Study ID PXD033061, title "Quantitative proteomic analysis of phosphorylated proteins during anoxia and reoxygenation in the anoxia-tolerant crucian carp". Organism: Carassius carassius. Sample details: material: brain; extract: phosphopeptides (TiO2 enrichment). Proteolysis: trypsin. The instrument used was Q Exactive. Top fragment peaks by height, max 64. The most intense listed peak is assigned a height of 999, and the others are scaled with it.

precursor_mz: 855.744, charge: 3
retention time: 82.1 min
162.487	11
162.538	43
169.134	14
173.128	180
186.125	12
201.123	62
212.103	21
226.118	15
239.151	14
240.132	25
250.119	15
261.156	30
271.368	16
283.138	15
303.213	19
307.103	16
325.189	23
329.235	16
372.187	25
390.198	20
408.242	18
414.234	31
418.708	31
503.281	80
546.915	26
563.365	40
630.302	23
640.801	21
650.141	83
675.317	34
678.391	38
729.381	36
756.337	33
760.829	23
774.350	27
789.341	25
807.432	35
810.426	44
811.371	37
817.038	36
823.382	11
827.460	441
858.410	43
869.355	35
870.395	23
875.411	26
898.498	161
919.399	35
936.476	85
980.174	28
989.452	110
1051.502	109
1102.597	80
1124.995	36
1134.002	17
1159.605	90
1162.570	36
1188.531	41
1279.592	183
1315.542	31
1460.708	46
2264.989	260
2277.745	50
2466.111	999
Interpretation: QKYGQDATNVGDEGGFAPNILENK (90%)
Modified residues: none | Elemental formula: C110H169N31O40 | Monoisotopic mass: 2564.2143 Da | Matched intensity: 27% | Cleavages seen: 9 of 23 | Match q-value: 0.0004 | Order taken from the database: Q1-V10, G11-E13, P18-I20, N23-K24
Assignments: 239.151 (b2-H2O), 240.132 (b2-NH3), 261.156 (y2), 283.138 (internal-APN), 325.189 (internal-PNI), 372.187 (y3-H2O), 390.198 (y3), 414.234 (y7 2+), 503.281 (y4), 760.829 (b15 2+), 774.350 (b7-NH3), 810.426 (y7-NH3), 827.460 (y7), 898.498 (y8), 1102.597 (y10), 1159.605 (y11), 1460.708 (y14)